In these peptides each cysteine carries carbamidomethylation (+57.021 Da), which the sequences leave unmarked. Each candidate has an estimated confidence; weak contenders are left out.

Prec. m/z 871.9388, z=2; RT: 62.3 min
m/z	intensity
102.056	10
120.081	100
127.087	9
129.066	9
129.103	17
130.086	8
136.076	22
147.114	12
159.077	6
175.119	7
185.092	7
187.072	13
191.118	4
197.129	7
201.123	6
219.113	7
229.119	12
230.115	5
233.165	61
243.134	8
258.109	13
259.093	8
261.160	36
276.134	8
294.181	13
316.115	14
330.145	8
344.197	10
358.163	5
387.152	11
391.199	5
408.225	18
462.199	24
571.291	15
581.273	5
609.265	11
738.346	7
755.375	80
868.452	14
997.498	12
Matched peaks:
147.114,y(1)
294.181,y(2)
408.225,y(3)
571.291,y(4)
755.375,y(6)
868.452,y(7)
997.498,y(8)
261.160,b(2)
129.103,y(1)-18
130.086,y(1)-17
391.199,y(3)-17
738.346,y(6)-17
233.165,a(2)
129.066,int(AG)
159.077,int(GE-28)
185.092,int(PS)
187.072,int(GE)
191.118,int(FA-28)
201.123,int(EV-28)
219.113,int(FA)
229.119,int(EV)
243.134,int(EL)
258.109,int(AGE)
259.093,int(EE)
276.134,int(FAG)
316.115,int(GEE)
358.163,int(EEV)
387.152,int(AGEE)
462.199,int(PSYN)
609.265,int(PSYNF)
102.056,imm(E)
120.081,imm(F)
136.076,imm(Y)
Interpretation: LFAGEEVELPSYNFK (confidence 0.99)
Modified residues: none
Chemical formula: C82H119N17O25
Calculated mass: 1741.8563 Da
Intensity explained: 92%
Backbone bonds with an ion: 8 of 14
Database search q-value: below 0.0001

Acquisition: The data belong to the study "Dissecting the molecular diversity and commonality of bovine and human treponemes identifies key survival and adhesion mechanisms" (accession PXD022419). Conditions of this sample: material: cell pellet. Proteolytic enzyme: trypsin. Data acquired on Q Exactive.